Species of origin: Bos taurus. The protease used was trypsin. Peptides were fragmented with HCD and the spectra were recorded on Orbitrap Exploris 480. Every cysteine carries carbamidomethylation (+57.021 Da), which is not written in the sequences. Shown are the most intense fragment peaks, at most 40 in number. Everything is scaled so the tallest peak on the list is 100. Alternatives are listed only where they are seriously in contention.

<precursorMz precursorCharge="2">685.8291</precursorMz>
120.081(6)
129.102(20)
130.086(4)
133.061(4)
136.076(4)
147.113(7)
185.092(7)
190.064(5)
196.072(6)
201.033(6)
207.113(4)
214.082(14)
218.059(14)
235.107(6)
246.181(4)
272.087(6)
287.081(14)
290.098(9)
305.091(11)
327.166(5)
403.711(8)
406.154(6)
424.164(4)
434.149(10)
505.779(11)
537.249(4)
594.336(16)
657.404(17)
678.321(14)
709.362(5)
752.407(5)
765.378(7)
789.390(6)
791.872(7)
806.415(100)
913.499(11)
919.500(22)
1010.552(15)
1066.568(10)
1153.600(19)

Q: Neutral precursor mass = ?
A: Result 1369.644 Da; calc: (m/z − 1.00728) × 2.

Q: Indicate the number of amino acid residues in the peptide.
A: Its length is 11 residues.

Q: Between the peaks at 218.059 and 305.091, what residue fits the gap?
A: The separation is 87.032, consistent with serine (S) at residue mass 87.032.

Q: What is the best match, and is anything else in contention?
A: GCSFLPDQYRK
Confidence: 99%

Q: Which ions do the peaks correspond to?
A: 806.415 (y6+); 919.500 (y7+); 129.102 (y1-H2O+); 1153.600 (y9+); 594.336 (y4+); 218.059 (b2+); 287.081 (b3-H2O+); 305.091 (b3+); 434.149 (b4-H2O+); 1066.568 (y8+); 403.711 (y6++); 147.113 (y1+); 235.107 (int(SF)); 789.390 (y6-NH3+); 120.081 (immonium F); 190.064 (a2+); 709.362 (y5+); 136.076 (immonium Y); 207.113 (int(SF-CO)); 130.086 (y1-NH3+)

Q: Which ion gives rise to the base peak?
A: Peak m/z 806.415 -> y6+: the last 6 residues (PDQYRK), charge 1+.

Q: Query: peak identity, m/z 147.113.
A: m/z 147.113 is due to y1+, that is, the last residue (K), charge 1+.